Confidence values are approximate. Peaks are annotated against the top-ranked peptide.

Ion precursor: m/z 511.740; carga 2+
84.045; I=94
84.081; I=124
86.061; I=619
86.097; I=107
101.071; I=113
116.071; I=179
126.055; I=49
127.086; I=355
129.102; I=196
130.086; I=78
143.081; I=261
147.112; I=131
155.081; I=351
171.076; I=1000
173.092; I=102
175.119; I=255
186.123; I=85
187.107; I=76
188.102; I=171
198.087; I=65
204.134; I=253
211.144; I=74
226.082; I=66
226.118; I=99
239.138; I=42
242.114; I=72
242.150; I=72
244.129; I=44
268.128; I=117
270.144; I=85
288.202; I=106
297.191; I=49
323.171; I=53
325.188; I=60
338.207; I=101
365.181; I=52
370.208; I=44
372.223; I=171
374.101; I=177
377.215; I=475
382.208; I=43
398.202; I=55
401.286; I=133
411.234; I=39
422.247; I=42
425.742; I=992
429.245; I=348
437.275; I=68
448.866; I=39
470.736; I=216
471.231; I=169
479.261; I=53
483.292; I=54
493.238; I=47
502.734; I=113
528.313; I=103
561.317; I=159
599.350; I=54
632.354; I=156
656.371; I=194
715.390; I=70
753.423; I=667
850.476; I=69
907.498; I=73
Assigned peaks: 175.119 [y1 +R]; 288.202 [y2 +L]; 401.286 [y3 +L]; 561.317 [y4 +C(cam)]; 632.354 [y5 +A]; 715.390 [y6-CH4SO]; 226.082 [b2-H2O]; 374.101 [b3-NH3]; 101.071 [a1]; 502.734 [parent-H2O 2+]; 84.045 [Q-NH3 immonium]; 86.097 [L/I immonium]
Ranking:
1. QDM(ox)AC(cam)LLR (uncertain, 45%)
2. QDM(ox)AC(cam)LIR (uncertain, 45%)
3. other (outside chance, 10%)
Measured neutral mass: 1021.465 Da

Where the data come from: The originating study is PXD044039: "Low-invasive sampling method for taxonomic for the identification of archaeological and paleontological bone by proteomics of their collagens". Sample conditions: material: bone. The sample was digested using trypsin. Note that the instrument was Q Exactive Plus.